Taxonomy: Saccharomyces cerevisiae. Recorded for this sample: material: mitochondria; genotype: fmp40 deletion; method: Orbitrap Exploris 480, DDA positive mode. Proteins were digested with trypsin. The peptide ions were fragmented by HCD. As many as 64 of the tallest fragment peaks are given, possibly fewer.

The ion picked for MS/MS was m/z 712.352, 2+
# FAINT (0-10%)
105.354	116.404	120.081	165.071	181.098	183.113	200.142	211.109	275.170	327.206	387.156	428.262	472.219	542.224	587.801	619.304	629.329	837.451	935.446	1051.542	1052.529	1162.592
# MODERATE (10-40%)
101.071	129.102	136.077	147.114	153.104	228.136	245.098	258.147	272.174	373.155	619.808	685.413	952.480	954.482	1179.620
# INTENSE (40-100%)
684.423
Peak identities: 245.098 -> b2+, 129.102 -> y1-H2O+, 952.480 -> y8+, 147.114 -> y1+, 258.147 -> y2-NH3+, 373.155 -> b3+, 101.071 -> imm. Q, 1179.620 -> y10+, 1051.542 -> y9+, 181.098 -> b2-CH4SO+, 935.446 -> y8-NH3+, 837.451 -> y7+, 1162.592 -> y10-NH3+, 275.170 -> y2+, 472.219 -> b4+, 120.081 -> imm. F
Candidate: PM(ox)QVDFSNTLQK
Certainty: 0.99
Competing matches: none in contention
Modified residues: oxidation on M2 | Molecular formula: C61H98N16O21S | Matched intensity: 37% | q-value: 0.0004 | Source protein: 2-isopropylmalate synthase 2, mitochondrial (LEU9, Q12166) | Protein's organism: Saccharomyces cerevisiae | Stretches of unproven order: P1-M2, F6-L10